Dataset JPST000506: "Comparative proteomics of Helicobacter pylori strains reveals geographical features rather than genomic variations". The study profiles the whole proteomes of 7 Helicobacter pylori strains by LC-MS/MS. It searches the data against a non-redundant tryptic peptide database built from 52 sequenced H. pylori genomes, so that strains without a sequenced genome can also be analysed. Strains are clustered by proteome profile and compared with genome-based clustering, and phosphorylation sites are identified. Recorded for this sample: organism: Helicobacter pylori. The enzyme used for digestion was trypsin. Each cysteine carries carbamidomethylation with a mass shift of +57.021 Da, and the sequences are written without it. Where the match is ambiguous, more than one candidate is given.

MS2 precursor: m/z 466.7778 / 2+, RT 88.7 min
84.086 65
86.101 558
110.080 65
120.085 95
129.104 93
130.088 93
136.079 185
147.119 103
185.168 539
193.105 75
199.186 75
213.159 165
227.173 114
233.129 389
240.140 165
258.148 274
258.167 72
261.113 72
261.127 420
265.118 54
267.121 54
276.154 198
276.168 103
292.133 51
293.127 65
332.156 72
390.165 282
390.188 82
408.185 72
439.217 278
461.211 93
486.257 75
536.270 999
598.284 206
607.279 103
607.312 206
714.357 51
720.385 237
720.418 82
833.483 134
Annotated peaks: 276.15 (y2), 439.22 (y3), 536.27 (y4), 607.31 (y5), 720.39 (y6), 213.16 (b2), 227.17 (internal LL), 332.16 (internal APY), 390.17 (internal PYE)
Peptide: VLLAPYEK - firm
PTMs: none | Monoisotopic mass: 931.5379 Da | Error: +3.4 ppm | Bonds covered: 5 of 7 | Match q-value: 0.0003